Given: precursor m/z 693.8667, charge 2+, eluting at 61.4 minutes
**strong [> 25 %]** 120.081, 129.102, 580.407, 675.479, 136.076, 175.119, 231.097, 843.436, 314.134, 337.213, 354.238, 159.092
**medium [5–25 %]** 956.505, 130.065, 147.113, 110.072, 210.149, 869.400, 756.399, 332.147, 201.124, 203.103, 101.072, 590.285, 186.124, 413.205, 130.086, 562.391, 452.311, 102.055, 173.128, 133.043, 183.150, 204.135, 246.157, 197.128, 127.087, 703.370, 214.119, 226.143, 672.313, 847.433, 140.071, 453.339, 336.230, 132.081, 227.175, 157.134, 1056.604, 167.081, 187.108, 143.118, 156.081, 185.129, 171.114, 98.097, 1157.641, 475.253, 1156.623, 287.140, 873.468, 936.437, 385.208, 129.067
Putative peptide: TETVLSGLTFYR (0.99)
Modifications: none | Molecular formula: C63H99N15O20 | Error: -0.2 ppm | Cleavages seen: 6 of 11 | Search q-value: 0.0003 | Protein match: Hyaluronoglucosaminidase (RRG08_043861, A0AAE1CMW7) | Position in protein: 686-697 | Measured neutral mass: 1385.719 Da | Residues the ladder does not order: T1-E2, G7-Y11
Assigned peaks: {"Imm-E": 102.055, "Imm-F": 120.081, "Imm-Y": 136.076, "y1": 175.119, "a2": 203.103, "b2": 231.097, "b3-H2O": 314.134, "b3": 332.147, "b4-H2O": 413.205, "y6": 756.399, "y7": 843.436, "y8": 956.505, "y10": 1156.623}

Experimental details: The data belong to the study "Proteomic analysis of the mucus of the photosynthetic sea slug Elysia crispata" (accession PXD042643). Material from Elysia crispata was analysed. The sample: material: mucus; time: adult. Digest: trypsin. Mass spectrometer Q Exactive, fragmentation HCD.